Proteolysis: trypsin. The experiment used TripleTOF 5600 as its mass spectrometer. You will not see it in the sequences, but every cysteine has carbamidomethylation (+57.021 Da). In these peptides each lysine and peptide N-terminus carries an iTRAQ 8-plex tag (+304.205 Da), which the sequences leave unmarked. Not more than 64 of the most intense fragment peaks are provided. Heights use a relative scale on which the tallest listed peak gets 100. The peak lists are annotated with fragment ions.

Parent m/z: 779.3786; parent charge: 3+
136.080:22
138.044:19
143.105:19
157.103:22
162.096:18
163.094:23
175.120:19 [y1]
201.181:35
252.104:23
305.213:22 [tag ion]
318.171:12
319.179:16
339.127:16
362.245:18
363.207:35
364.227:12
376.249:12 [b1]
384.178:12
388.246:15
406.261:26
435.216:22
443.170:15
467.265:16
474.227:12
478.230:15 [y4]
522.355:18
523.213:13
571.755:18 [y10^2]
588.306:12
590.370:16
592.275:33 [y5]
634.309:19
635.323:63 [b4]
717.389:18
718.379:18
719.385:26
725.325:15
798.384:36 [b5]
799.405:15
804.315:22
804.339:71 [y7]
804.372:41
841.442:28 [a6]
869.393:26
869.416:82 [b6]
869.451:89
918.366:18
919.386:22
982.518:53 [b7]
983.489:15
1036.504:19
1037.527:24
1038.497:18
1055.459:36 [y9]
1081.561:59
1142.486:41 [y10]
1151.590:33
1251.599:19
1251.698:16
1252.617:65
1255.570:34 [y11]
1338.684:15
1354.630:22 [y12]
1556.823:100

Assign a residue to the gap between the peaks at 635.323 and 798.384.
The difference is 163.061, which corresponds to tyrosine (Y), residue mass 163.063.

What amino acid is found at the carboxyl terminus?
Arginine, R.

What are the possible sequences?
ASGDYAIVISHNPDNDTSR
Estimated confidence: 99%

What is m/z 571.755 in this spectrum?
The peak at m/z 571.755 is y10^2: the last 10 residues (SHNPDNDTSR), charge 2+.